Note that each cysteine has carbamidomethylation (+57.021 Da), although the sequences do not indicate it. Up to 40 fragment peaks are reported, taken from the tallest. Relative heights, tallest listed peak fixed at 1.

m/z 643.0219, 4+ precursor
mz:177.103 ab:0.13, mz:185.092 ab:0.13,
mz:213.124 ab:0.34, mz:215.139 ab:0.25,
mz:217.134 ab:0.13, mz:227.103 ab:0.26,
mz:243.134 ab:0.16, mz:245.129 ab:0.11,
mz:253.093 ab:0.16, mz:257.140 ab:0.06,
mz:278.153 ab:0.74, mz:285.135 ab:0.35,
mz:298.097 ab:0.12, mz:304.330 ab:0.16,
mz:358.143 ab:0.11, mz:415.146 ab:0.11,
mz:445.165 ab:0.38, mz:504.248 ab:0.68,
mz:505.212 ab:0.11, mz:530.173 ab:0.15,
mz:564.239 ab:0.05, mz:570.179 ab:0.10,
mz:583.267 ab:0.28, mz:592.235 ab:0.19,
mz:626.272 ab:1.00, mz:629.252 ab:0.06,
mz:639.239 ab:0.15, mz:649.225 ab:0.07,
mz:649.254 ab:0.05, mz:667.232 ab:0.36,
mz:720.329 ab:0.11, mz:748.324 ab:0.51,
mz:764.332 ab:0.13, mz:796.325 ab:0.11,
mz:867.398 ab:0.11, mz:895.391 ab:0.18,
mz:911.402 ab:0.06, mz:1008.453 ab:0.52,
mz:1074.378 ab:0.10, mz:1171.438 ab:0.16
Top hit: FHCFVGFPSDDDHPFMEPEMK - firm, 99%
PTMs: only the fixed ones
Formula: C116H157N27O34S3
Theoretical neutral mass: 2568.0548 Da
Mass error: +1.4 ppm
Cleavages seen: 10 of 20
Order not shown by the fragments: F1-H2, V5-G6, P8-H13, M16-E17, P18-E19, M20-K21
Assigned peaks: 278.153 is y2+ | 504.248 is y4+ | 764.332 is y6+ | 911.402 is y7+ | 1008.453 is y8+ | 285.135 is b2+ | 445.165 is b3+ | 592.235 is b4+ | 748.324 is b6+ | 895.391 is b7+ | 257.140 is a2+ | 564.239 is a4+ | 720.329 is a6+ | 867.398 is a7+ | 185.092 is PS internal | 217.134 is FP-CO internal | 227.103 is EP internal | 245.129 is FP internal | 253.093 is DH internal | 298.097 is HC internal | 358.143 is MEP internal | 415.146 is PSDD internal | 505.212 is PFME internal | 530.173 is PSDDD internal | 667.232 is PSDDDH internal

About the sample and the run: The peptides come from proteins digested with trypsin. Run on Q Exactive.